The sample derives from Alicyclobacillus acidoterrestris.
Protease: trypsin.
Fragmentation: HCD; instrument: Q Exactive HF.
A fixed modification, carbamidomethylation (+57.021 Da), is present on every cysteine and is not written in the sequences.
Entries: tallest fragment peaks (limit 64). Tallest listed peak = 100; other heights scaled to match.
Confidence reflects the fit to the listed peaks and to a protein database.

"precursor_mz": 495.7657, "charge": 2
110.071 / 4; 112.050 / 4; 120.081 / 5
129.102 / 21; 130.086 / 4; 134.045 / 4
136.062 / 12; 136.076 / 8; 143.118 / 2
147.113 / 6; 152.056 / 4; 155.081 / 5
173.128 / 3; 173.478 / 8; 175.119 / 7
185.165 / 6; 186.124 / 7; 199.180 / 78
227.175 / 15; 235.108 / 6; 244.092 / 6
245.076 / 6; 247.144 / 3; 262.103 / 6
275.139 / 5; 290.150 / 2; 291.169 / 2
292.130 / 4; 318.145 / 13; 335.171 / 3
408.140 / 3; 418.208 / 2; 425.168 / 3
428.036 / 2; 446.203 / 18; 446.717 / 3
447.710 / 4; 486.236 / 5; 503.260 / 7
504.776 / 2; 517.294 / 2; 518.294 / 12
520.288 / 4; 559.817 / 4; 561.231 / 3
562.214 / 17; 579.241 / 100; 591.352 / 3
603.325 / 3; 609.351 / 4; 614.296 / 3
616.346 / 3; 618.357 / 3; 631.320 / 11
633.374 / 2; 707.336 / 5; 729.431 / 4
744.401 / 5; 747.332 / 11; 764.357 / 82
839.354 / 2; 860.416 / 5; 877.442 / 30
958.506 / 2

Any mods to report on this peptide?
None.

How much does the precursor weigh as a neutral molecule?
989.517 Da, the result of (m/z minus 1.00728) times 2.

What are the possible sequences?
* LLGKPGYQD [0.99]

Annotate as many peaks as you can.
134.05 y1
136.08 imm(Y)
155.08 int PG
186.12 int GK
199.18 a2
227.18 b2
244.09 y2-H2O
245.08 y2-NH3
262.10 y2
292.13 int YQ
318.15 int PGY
408.14 y3-NH3
425.17 y3
446.20 int PGYQ
561.23 y5-H2O
562.21 y5-NH3
579.24 y5
707.34 y6
729.43 b7
747.33 y7-NH3
764.36 y7
860.42 y8-NH3
877.44 y8

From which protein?
Glucose-6-phosphate isomerase (pgi, T0CJK8), residues 429 to 437.

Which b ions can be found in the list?
b2 and b7.

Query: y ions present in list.
y1, y2, y3, y5, y6, y7 and y8.